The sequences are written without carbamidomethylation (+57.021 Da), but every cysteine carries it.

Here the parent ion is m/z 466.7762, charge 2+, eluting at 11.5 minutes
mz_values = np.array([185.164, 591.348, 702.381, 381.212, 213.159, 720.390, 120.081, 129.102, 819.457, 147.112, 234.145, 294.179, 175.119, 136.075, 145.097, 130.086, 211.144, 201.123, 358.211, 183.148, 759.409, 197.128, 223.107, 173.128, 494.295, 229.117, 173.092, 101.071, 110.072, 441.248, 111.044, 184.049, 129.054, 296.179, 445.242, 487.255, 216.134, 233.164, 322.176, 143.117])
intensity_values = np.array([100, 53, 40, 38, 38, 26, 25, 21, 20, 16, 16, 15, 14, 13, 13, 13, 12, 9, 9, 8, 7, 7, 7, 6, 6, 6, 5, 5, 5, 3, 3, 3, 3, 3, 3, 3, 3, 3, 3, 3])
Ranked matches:
  IVQ(+0.98)PIFSK | near certain, 99%
Mods: deamidation on Q3
Chemical formula: C45H73N9O12
Theoretical neutral mass: 931.5379 Da
Share of listed intensity explained: 80%
Bonds covered: 7 of 7
Protein's organism: Dictyostelium discoideum
Labelled peaks: 120.081: immonium F | 129.102: y1-H2O | 130.086: y1-NH3 | 147.112: y1 | 183.148: PI-CO internal | 185.164: a2 | 201.123: VQ(+0.98)-CO internal | 211.144: PI internal | 213.159: b2 | 216.134: y2-H2O | 229.117: VQ(+0.98) internal | 234.145: y2 | 296.179: y5²⁺ | 358.211: PIF internal | 381.212: y3 | 445.242: PIFS internal | 487.255: Q(+0.98)PIF internal | 494.295: y4 | 591.348: y5 | 702.381: y6-H2O | 720.390: y6 | 819.457: y7

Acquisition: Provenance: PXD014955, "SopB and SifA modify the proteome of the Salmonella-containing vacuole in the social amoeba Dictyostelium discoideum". The study's record names Dictyostelium discoideum and Salmonella enterica subsp. enterica serovar Typhimurium str. 14028S. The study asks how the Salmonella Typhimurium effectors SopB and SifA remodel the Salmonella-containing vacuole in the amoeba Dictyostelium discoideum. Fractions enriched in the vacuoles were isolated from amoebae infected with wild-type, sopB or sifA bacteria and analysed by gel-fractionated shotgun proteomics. Experimental condition: fraction: gel slice 4. The proteins underwent trypsin digestion. Spectra were acquired by HCD fragmentation; the instrument was Q Exactive.